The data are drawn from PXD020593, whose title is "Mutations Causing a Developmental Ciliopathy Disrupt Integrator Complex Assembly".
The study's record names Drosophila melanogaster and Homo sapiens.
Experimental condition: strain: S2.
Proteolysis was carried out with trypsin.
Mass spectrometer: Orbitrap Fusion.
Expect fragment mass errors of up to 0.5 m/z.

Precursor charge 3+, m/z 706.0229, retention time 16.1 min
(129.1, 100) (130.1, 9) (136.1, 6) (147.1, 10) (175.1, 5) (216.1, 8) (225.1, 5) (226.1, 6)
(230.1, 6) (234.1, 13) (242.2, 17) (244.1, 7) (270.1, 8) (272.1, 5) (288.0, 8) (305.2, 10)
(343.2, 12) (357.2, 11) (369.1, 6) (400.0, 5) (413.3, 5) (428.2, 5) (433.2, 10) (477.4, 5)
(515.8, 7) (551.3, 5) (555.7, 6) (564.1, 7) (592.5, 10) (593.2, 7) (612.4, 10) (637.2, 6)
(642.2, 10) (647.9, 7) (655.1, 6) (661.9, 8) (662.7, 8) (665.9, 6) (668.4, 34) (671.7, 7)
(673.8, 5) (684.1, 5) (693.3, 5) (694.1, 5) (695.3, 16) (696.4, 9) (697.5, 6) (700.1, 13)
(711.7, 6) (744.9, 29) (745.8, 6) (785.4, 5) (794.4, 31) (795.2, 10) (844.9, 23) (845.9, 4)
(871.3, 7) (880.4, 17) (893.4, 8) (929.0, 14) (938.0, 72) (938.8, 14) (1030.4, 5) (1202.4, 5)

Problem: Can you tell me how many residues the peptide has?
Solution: It has 21 residues.

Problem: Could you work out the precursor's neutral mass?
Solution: Take the m/z, subtract 1.00728, multiply what remains by 3, and you get 2115.047 Da.

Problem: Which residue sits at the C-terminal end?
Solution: K (lysine).

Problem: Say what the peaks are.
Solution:
129.1	y1-H2O
938.0	y19 2+
668.4	y20 3+
794.4	y8
744.9	y15 2+
844.9	y17 2+
880.4	y18 2+
242.2	b2
695.3	y7
929.0	y19-H2O 2+
234.1	y2
700.1	p-H2O 3+
357.2	b3
147.1	y1
305.2	y3
612.4	b12 2+
433.2	y5
795.2	y8 isotope
696.4	y7 isotope
216.1	y2-H2O
288.0	y3-NH3
893.4	y9
661.9	b13 2+
515.8	y10 2+
637.2	y13 2+
225.1	b2-NH3
1202.4	y12
428.2	b4
785.4	y16-H2O 2+
1030.4	y10

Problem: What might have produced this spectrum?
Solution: LKDATVSQAGDHVVMMGAASK [99%]